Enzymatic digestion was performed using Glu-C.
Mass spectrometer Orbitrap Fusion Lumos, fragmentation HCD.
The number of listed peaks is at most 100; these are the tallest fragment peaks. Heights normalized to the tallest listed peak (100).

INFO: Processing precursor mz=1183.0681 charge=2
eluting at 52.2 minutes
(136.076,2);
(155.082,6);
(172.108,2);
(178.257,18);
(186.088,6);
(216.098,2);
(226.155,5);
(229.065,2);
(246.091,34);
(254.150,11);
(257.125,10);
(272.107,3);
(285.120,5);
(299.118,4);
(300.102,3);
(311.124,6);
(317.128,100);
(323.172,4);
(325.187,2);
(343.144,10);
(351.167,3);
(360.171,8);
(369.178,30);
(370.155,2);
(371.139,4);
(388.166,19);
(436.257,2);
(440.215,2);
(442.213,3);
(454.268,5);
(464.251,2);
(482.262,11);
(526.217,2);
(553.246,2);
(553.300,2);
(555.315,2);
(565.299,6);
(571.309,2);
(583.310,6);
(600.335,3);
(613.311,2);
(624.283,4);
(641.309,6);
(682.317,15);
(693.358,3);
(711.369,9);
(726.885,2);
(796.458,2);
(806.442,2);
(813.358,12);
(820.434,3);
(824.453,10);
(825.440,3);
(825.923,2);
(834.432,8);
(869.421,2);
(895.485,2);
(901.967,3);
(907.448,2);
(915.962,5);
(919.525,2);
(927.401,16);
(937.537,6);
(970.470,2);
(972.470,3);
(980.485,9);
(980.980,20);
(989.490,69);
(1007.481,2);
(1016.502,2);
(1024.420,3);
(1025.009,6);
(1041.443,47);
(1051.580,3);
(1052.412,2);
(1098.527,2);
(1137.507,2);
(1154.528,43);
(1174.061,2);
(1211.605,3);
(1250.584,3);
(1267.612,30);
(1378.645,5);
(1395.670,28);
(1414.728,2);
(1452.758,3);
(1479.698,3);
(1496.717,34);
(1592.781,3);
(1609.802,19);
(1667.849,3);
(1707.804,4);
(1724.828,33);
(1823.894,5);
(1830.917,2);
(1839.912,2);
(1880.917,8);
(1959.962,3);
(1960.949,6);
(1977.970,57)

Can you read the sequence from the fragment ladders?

The precursor m/z of 1183.0681 at charge 2+ translates to a neutral mass of 2364.122 Da.

y series from the C-terminal end, starting value H2O + H+ (19.018):
y2 311.124: +292.106 = a gap that fits E + Y (order open)
y4 526.217: +215.093 = a gap that fits N + T, or Q + S (order open)
y5 682.317: +156.100 = R
y6 813.358: +131.041 = M
y7 927.401: +114.043 = N
y8 1041.443: +114.042 = N
y9 1154.528: +113.085 = L/I
y10 1267.612: +113.084 = L/I
y11 1395.670: +128.058 = Q
y12 1496.717: +101.047 = T
y13 1609.802: +113.085 = L/I
y14 1724.828: +115.026 = D
y15 1823.894: +99.066 = V
y16 1880.917: +57.023 = G
y17 1977.970: +97.053 = P
From the last y ion to the whole peptide (MH+): 387.16 = an open gap

We read the b series from the N-terminus, starting from a proton (1.007):
b2 246.091: +245.084 = a gap that fits M + N (order open)
b3 317.128: +71.037 = A
b4 388.166: +71.038 = A
b(n) 641.309: +253.143 = a gap that fits P + R (order open)
b(n) 869.421: +228.112 = a gap that fits D + L/I, or E + V, or M + P (order open)
b(n) 970.470: +101.049 = T
b(n) 1098.527: +128.057 = Q
b(n) 1211.605: +113.078 = L/I
b(n) 1839.912: +628.307 = an open gap

Partial sequence: [245.084 Da]AAPGVDLTQLLNNMR[215.093 Da][292.106 Da]. Leu and Ile weigh the same, so both are written L.

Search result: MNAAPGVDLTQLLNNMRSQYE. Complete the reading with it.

- MN: calculated 245.083, observed 245.084
- SQ: calculated 215.091, observed 215.093
- YE: calculated 292.106, observed 292.106
Calculated mass 2364.120 Da; observed 2364.122 Da.

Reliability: near certain
Fragment assignments: y2 (311.124); y4 (526.217); y5 (682.317); y6 (813.358); y7 (927.401); y8 (1041.443); y9 (1154.528); y10 (1267.612); y11 (1395.670); y12 (1496.717); y13 (1609.802); y14 (1724.828); y15 (1823.894); y16 (1880.917); y17 (1977.970); y17 2+ (989.490); y18 2+ (1025.009); b2 (246.091); b3 (317.128); b4 (388.166); b7 (641.309); b9 (869.421); b10 (970.470); b11 (1098.527); b12 (1211.605); b17 (1839.912); y8-NH3 (1024.420); y9-NH3 (1137.507); y10-NH3 (1250.584); y11-NH3 (1378.645); y12-NH3 (1479.698); y13-NH3 (1592.781); y14-NH3 (1707.804); y17-H2O (1959.962); y17-NH3 (1960.949); y17-H2O 2+ (980.485); y17-NH3 2+ (980.980); y18-NH3 2+ (1016.502); b2-NH3 (229.065); b3-H2O (299.118); b3-NH3 (300.102); b4-H2O (370.155); b4-NH3 (371.139); b7-NH3 (624.283); a4 (360.171); a7 (613.311); parent-H2O 2+ (1174.061); int. PG (155.082); int. NA (186.088); int. SQ (216.098); int. PGV (254.150); int. NAA (257.125); int. APGV (325.187); int. PGVD (369.178); int. PGVDL (482.262); int. PGVDLT (583.310); imm. Y (136.076)